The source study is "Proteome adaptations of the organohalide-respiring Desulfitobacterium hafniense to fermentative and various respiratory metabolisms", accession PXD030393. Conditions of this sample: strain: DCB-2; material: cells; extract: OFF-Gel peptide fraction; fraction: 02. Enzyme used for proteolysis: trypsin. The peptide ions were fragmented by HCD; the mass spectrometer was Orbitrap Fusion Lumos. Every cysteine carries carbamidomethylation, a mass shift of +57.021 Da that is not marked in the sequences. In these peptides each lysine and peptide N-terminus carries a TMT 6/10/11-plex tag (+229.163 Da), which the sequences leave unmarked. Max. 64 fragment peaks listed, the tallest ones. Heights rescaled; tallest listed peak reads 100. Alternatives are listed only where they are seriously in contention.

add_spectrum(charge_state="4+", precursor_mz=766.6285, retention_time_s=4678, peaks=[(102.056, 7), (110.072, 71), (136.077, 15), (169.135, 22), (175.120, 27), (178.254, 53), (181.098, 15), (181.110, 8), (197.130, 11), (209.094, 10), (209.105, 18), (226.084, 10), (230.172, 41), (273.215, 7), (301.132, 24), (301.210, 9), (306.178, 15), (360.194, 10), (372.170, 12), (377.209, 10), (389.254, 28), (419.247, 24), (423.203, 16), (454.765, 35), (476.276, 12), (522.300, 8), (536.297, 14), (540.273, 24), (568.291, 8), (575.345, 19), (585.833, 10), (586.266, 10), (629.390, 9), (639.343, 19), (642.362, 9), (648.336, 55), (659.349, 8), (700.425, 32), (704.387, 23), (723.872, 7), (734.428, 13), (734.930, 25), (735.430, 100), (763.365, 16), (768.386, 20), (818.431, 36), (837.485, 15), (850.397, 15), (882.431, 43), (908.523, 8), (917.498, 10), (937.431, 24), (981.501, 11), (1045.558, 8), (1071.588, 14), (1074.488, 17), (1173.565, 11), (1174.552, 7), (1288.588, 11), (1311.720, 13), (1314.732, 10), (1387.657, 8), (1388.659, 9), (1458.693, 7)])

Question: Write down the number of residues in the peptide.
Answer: Length: 25 residues.

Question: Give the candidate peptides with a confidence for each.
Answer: M[+15.9949]YVENVQPVYHAVDVHSSN[+0.9840]GSDLTR (prob. 0.99)

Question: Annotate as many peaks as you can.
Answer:
- 175.120: y1
- 389.254: y3
- 648.336: y6
- 763.365: y7
- 850.397: y8
- 937.431: y9
- 1074.488: y10
- 1173.565: y11
- 1288.588: y12
- 1387.657: y13
- 1458.693: y14
- 377.209: b1
- 540.273: b2
- 639.343: b3
- 768.386: b4
- 882.431: b5
- 981.501: b6
- 476.276: b2-CH4SO
- 575.345: b3-CH4SO
- 704.387: b4-CH4SO
- 818.431: b5-CH4SO
- 917.498: b6-CH4SO
- 1045.558: b7-CH4SO
- 360.194: internal-PVY
- 372.170: internal-YHA
- 423.203: internal-HAVD
- 568.291: internal-PVYHA
- 102.056: immonium E
- 110.072: immonium H
- 136.077: immonium Y
- 230.172: cleaved tag
- 1388.659: y13 M+1

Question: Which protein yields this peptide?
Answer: Radical SAM domain protein (Dhaf_4172, B8FTT8), residues 209 to 233.